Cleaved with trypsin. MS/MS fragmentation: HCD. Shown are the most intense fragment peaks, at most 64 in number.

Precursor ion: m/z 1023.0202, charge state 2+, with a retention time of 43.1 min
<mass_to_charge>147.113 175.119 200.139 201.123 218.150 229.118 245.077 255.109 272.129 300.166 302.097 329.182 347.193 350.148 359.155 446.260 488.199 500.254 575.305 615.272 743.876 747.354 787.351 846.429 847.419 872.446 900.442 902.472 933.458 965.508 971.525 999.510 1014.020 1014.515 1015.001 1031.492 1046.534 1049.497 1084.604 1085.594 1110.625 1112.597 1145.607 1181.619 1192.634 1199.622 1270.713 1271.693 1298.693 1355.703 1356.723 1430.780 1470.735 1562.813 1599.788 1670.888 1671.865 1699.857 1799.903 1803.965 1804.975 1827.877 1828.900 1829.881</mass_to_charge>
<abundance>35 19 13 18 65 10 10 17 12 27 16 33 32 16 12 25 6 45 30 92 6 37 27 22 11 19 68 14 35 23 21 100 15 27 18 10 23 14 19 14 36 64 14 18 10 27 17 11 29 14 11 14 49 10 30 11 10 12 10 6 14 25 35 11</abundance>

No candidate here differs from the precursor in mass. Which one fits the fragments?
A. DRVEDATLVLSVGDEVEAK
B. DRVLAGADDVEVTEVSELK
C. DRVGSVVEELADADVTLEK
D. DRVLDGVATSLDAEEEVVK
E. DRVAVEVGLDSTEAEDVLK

Candidate A, DRVEDATLVLSVGDEVEAK. Counting the matched b and y ions gives 24 for A, 3 for B, 2 for C, 4 for D and 2 for E.

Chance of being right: 0.99
Annotated peaks:
147.113 y1
218.150 y2
347.193 y3
446.260 y4
575.305 y5
747.354 y7
846.429 y8
933.458 y9
1046.534 y10
1145.607 y11
1430.780 y14
965.508 y18^2
500.254 b4
615.272 b5
787.351 b7
900.442 b8
999.510 b9
1112.597 b10
1199.622 b11
1298.693 b12
1355.703 b13
1470.735 b14
1599.788 b15
1827.877 b17
200.139 y2-H2O
201.123 y2-NH3
329.182 y3-H2O
255.109 b2-NH3
1181.619 b11-H2O
872.446 a8
1084.604 a10
1799.903 a17
1014.020 parent-H2O^2
1014.515 parent-NH3^2
229.118 internal VE
245.077 internal ED
302.097 internal GDE
359.155 internal SVGD